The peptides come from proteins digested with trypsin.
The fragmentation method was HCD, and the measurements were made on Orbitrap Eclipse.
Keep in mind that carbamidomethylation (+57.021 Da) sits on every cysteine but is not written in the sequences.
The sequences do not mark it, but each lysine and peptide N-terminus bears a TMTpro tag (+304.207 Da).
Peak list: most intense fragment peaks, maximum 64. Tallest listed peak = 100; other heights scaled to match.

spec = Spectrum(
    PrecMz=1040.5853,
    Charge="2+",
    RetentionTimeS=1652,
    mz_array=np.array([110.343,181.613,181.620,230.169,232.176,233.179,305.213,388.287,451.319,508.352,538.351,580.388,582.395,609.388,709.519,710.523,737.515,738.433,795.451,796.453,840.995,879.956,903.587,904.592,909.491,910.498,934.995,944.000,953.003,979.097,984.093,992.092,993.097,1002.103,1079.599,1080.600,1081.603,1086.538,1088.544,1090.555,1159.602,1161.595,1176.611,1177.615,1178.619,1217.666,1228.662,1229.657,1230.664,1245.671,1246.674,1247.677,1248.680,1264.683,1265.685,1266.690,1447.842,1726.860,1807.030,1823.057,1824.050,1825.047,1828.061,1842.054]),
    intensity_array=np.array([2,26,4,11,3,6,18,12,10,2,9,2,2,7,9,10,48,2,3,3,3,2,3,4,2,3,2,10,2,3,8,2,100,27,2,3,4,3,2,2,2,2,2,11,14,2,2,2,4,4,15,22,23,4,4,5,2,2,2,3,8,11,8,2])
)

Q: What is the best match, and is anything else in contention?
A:
1. KPS[+79.9663]GLNGEASK (99%)

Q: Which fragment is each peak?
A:
305.213	whole tag
451.319	y1
538.351	y2
609.388	y3
709.519	a1
737.515	b1
738.433	y4
795.451	y5
903.587	b3-H3PO4
909.491	y6
1079.599	y8
1245.671	y10-H3PO4

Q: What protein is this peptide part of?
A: CD44 antigen (CD44, P16070), residues 695 to 705.

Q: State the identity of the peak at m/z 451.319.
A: The ion observed at m/z 451.319 is y1. It represents the last residue (K), charge 1+.